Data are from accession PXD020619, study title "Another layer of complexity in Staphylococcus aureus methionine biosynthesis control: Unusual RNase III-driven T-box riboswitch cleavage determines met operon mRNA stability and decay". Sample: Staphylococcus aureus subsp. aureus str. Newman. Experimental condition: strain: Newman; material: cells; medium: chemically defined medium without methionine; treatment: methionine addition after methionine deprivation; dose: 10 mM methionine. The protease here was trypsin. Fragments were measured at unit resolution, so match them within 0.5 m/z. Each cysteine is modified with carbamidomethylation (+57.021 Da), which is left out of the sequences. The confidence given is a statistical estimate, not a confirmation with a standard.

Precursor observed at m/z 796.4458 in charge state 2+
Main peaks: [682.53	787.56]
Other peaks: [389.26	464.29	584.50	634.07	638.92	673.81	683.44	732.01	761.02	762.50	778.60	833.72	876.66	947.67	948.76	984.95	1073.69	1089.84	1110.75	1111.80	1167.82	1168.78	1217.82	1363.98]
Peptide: EVPVGYANNFLLKK
Confidence: 99%
Elemental formula: C75H118N18O20; Calculated mass: 1590.8770 Da; Matched intensity: 86%; Backbone bonds with an ion: 6 of 13; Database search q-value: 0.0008; Source protein: Large ribosomal subunit protein bL9 (rplI, A6QD54); Residues: 20-33; Organism: Staphylococcus aureus; Residues whose order the peaks leave open: P3-V4, N8-K14
Ions assigned: y7 (876.66) | y8 (947.67) | y9 (1110.75) | y10 (1167.82) | y10 2+ (584.50) | y12 (1363.98) | y12 2+ (682.53) | y13 2+ (732.01) | p-H2O 2+ (787.56) | y8 13C (948.76) | y9 13C (1111.80) | y10 13C (1168.78)